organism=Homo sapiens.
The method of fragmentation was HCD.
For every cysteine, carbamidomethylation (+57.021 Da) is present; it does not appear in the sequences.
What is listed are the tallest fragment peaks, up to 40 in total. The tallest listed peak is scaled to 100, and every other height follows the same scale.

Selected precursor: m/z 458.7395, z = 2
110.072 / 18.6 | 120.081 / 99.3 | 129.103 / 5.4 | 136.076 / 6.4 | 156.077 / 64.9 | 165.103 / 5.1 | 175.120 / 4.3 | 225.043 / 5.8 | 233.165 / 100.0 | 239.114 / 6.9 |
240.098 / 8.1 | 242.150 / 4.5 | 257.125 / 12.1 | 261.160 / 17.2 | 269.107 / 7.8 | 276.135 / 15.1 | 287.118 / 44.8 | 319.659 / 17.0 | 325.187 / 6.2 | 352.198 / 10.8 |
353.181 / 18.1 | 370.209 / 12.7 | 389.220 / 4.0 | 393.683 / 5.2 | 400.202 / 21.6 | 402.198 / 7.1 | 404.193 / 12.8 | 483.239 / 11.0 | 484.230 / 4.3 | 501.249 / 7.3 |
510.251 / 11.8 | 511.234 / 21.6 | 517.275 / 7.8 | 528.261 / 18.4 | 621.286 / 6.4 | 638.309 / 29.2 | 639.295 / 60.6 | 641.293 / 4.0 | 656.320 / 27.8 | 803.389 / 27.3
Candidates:
- LFQQIMH (99%)
Modified residues: none
Theoretical neutral mass: 915.4637 Da
Matched intensity: 81%
Bond coverage: 6 of 6
Species: Homo sapiens
Measured neutral mass: 915.464 Da
Order not fixed by the main ion series: none
Identified fragments: 233.17 a2, 120.08 F immonium, 156.08 y1, 639.30 y5-NH3, 287.12 y2, 656.32 y5, 803.39 y6, 511.23 y4-NH3, 400.20 y3, 110.07 H immonium, 528.26 y4, 261.16 b2, 276.14 FQ internal, 404.19 FQQ internal, 370.21 QQI internal, 257.13 QQ internal, 510.25 y4-H2O, 269.11 y2-H2O, 517.28 b4, 501.25 QQIM internal, 402.20 y6++, 393.68 y6-NH3++, 242.15 QI internal, 389.22 b3